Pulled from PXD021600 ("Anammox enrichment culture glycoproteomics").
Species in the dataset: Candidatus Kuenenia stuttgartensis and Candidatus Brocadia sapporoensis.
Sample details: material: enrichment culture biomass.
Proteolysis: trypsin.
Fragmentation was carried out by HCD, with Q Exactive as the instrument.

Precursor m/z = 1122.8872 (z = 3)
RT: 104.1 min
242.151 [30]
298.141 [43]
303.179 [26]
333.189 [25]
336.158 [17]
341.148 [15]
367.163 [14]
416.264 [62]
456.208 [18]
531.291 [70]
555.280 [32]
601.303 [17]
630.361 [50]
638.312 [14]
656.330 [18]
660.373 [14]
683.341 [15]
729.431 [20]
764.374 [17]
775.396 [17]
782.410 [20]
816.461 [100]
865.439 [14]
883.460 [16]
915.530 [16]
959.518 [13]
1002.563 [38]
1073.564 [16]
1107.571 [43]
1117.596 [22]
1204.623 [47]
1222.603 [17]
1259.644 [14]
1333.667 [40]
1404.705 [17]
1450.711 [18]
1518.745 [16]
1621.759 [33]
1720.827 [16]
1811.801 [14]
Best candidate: VQPEASAVTPDGAFLYVCNAESDSVSVVDIQR
Estimated confidence: 99%
Close rivals: none
Modifications: none
Molecular formula: C145H228N38O52S
Precursor error: +9.3 ppm
Bond coverage: 18 of 31
Interpreted peaks:
  816.461 y7
  531.291 y4
  416.264 y3
  630.361 y5
  1204.623 y11
  298.141 PEA internal
  1333.667 y12
  1002.563 y9
  1621.759 y15
  555.280 PEASAV internal
  242.151 IQ internal
  303.179 y2
  1117.596 y10
  729.431 y6
  782.410 b8
  456.208 PEASA internal
  1404.705 y13
  601.303 PDGAFL internal
  1720.827 y16
  883.460 b9
  1518.745 y14
  915.530 y8
  341.148 PDGA internal
  683.341 b7
  865.439 b9-H2O